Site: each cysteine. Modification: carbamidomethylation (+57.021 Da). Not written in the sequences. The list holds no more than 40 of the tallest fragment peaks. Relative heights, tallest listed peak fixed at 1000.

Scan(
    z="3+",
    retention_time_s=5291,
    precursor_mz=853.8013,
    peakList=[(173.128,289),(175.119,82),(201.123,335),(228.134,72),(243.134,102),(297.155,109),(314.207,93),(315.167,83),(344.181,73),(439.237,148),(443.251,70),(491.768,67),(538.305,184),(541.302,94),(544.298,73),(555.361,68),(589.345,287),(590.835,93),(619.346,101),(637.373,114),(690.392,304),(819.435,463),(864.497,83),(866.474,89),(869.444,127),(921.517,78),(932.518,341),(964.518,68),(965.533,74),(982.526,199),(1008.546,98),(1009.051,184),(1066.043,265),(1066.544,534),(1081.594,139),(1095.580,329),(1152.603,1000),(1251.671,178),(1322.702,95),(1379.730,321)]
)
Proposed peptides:
1. TVLETPPMIVVGAVGYIETPFGLR (99%)
Mods: none
Chemical formula: C119H191N27O33S
Calculated monoisotopic mass: 2558.3818 Da
Mass error: +0.1 ppm
Bond coverage: 17 of 23
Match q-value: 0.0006
Peptide ends: one end was not made by the enzyme
Residues whose order the peaks leave open: T1-V2, P6-M8, P20-L23
Marked peaks:
- a2, 173.128
- y1, 175.119
- b2, 201.123
- int VGA, 228.134
- int LE, 243.134
- b3, 314.207
- int LET, 344.181
- int PPMI, 439.237
- b4, 443.251
- int PPMIV, 538.305
- b5, 544.298
- y5, 589.345
- int PPMIVV, 637.373
- y6, 690.392
- y7, 819.435
- b8, 869.444
- y8, 932.518
- b9-H2O, 964.518
- b9, 982.526
- y19++, 1008.546
- y19++ isotope, 1009.051
- b10, 1081.594
- y9, 1095.580
- y10, 1152.603
- y11, 1251.671
- y12, 1322.702
- y13, 1379.730

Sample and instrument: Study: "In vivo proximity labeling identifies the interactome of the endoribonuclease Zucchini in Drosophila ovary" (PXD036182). The sample was taken from Drosophila melanogaster. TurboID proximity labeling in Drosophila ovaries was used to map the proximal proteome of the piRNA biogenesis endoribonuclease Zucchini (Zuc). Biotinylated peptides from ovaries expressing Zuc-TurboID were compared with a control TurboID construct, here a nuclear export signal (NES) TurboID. Sample conditions: material: ovary; genotype: transgenic Zucchini-TurboID; treatment: bait: Zucchini-TurboID; extract: streptavidin-enriched biotinylated peptides. Proteins were digested with trypsin. MS2 spectra: HCD, acquired on Orbitrap Eclipse.